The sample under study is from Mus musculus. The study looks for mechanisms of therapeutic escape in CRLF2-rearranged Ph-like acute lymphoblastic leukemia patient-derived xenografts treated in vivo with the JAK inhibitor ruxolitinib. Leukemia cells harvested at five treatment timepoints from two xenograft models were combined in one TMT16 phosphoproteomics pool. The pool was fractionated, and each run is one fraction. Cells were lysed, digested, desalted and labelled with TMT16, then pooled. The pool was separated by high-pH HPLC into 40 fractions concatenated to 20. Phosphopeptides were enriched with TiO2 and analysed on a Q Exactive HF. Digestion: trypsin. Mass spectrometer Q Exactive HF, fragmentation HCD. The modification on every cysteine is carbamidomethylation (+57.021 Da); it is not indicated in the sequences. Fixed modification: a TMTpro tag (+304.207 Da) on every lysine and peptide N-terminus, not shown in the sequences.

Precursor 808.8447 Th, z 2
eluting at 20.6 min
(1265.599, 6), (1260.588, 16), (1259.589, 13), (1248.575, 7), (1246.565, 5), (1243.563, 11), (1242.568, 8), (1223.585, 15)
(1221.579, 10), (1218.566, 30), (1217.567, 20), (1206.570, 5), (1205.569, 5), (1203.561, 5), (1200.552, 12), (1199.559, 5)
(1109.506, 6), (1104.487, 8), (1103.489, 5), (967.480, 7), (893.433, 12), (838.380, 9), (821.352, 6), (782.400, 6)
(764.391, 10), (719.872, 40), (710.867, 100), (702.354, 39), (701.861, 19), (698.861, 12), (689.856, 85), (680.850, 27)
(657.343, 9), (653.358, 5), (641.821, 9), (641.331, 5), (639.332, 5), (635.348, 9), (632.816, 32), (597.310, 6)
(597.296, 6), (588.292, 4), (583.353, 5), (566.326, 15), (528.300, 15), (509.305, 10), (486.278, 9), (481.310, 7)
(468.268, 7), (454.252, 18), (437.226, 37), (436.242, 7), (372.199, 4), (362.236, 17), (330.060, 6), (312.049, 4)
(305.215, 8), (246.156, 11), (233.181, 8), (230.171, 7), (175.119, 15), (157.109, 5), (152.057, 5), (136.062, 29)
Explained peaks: y_1+ at 175.119, y_2+ at 246.156, b_1+ at 362.236, b_2+ at 509.305, b_3+ at 566.326, y_1-H2O+ at 157.109, y_5-H3PO4+ at 528.300, y_6-H3PO4+ at 657.343, b_4-H3PO4+ at 635.348, b_5-H3PO4+ at 764.391, b_6-H3PO4+ at 893.433, a_2+ at 481.310, cleaved tag at 305.215
Shortlist:
1. GFGS(+79.97)EEGS(+79.97)RAR (very likely)
Modifications: phosphorylation on S4 and phosphorylation on S8 | Monoisotopic mass: 1615.6718 Da | Backbone bonds with an ion: 5 of 10 | Source protein: RNA-binding protein 8A (Rbm8a, Q9CWZ3) | Taxon: Mus musculus | Residues the ladder does not order: S4-R9